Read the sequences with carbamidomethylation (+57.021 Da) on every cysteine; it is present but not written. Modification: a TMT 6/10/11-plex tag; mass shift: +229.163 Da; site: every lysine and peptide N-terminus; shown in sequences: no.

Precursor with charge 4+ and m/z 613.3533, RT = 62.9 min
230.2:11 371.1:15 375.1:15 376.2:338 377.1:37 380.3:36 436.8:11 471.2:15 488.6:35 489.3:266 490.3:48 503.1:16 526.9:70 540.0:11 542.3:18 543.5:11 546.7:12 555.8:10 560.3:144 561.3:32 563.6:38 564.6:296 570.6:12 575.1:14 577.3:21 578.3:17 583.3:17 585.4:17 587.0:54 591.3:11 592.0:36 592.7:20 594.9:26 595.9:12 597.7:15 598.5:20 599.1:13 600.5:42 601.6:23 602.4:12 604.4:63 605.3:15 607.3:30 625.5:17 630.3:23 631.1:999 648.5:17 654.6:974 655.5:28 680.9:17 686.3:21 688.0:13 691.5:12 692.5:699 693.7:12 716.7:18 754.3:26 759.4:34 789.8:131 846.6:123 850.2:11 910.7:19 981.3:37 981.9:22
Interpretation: AVGPHQFLGNQEAIQAAIK
ID confidence: 99%
Calculated mass: 2449.3847 Da
Mass error: -0.3 ppm
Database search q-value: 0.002
Order not shown by the fragments: A1-L8, G9-E12, Q15-A16
Explained peaks:
230.2:11[?] 371.1:15[?] 375.1:15[?] 376.2:338[y1] 377.1:37[y1 iso1] 380.3:36[y5²⁺] 436.8:11[?] 471.2:15[?] 488.6:35[?] 489.3:266[y2] 490.3:48[y2 iso1] 503.1:16[?] 526.9:70[?] 540.0:11[?] 542.3:18[?] 543.5:11[?] 546.7:12[?] 555.8:10[?] 560.3:144[y3] 561.3:32[y3 iso1] 563.6:38[?] 564.6:296[?] 570.6:12[?] 575.1:14[?] 577.3:21[?] 578.3:17[?] 583.3:17[?] 585.4:17[?] 587.0:54[?] 591.3:11[?] 592.0:36[?] 592.7:20[?] 594.9:26[?] 595.9:12[?] 597.7:15[?] 598.5:20[?] 599.1:13[?] 600.5:42[?] 601.6:23[?] 602.4:12[?] 604.4:63[?] 605.3:15[?] 607.3:30[?] 625.5:17[?] 630.3:23[?] 631.1:999[?] 648.5:17[?] 654.6:974[?] 655.5:28[?] 680.9:17[?] 686.3:21[y11²⁺] 688.0:13[?] 691.5:12[?] 692.5:699[?] 693.7:12[?] 716.7:18[?] 754.3:26[b12²⁺] 759.4:34[y5] 789.8:131[b13²⁺] 846.6:123[b14²⁺] 850.2:11[?] 910.7:19[?] 981.3:37[?] 981.9:22[?]

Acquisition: The sample under study is from Mus musculus. Proteins were proteolysed with trypsin. Which fragmentation method? CID. MS2 resolution: low (0.5 m/z tolerance).